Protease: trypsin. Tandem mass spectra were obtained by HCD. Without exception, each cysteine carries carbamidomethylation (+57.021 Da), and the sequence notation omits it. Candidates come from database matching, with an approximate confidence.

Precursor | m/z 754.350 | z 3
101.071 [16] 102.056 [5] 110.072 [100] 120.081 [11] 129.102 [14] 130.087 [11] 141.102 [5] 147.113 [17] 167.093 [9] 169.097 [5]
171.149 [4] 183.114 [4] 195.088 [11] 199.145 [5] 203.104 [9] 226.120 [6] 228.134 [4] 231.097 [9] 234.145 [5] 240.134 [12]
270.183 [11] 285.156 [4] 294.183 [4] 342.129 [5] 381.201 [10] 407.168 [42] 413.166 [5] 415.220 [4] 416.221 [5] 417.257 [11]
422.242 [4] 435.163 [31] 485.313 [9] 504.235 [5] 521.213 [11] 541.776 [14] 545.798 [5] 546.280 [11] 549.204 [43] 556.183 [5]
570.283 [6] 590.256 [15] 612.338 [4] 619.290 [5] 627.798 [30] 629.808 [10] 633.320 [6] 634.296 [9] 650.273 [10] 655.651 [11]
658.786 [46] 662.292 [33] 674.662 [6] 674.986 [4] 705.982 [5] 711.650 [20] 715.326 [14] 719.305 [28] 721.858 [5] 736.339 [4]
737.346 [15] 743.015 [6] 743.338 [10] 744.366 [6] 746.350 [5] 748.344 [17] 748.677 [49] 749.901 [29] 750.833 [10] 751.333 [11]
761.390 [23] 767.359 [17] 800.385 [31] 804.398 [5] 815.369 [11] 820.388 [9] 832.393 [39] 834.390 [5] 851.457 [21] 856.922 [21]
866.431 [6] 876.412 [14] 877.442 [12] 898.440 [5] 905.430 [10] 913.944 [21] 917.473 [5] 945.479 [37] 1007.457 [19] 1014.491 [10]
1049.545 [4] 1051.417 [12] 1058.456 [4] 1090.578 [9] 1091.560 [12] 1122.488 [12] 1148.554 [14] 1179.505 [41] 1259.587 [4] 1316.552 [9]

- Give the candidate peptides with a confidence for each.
  [Gln->pyro-Glu]-QEGHNLGLLHGDMDQSERNK (near certain, 99%)

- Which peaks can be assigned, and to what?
    147.113 y1
  417.257 y3
  761.390 y6
  381.201 y6^2
  876.412 y7
  1007.457 y8
  504.235 y8^2
  1122.488 y9
  1179.505 y10
  590.256 y10^2
  1316.552 y11
  658.786 y11^2
  715.326 y12^2
  800.385 y14^2
  856.922 y15^2
  913.944 y16^2
  435.163 b4
  549.204 b5
  662.292 b6
  719.305 b7
  832.393 b8
  945.479 b9
  541.776 b10^2
  570.283 b11^2
  627.798 b12^2
  750.833 b14^2
  129.102 y1-H2O
  130.087 y1-NH3
  744.366 y6-NH3
  650.273 y11-NH3^2
  905.430 y16-NH3^2
  815.369 b8-NH3
  619.290 b12-NH3^2
  407.168 a4
  521.213 a5
  634.296 a6
  804.398 a8
  748.344 p-H2O^3
  748.677 p-NH3^3
  167.093 int(GH-CO)
  195.088 int(GH)
  228.134 int(NL)
  285.156 int(NLG)
  101.071 immonium Q
  102.056 immonium E
  110.072 immonium H
  751.333 b14^2+i

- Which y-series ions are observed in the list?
  y1, y3, y6, y7, y8, y9, y10, y11, y12, y14, y15 and y16.

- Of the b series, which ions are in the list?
  b4, b5, b6, b7, b8, b9, b10, b11, b12 and b14.

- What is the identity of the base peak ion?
  m/z 110.072 is immonium H: the immonium ion of histidine.

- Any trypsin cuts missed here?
  1: after R18.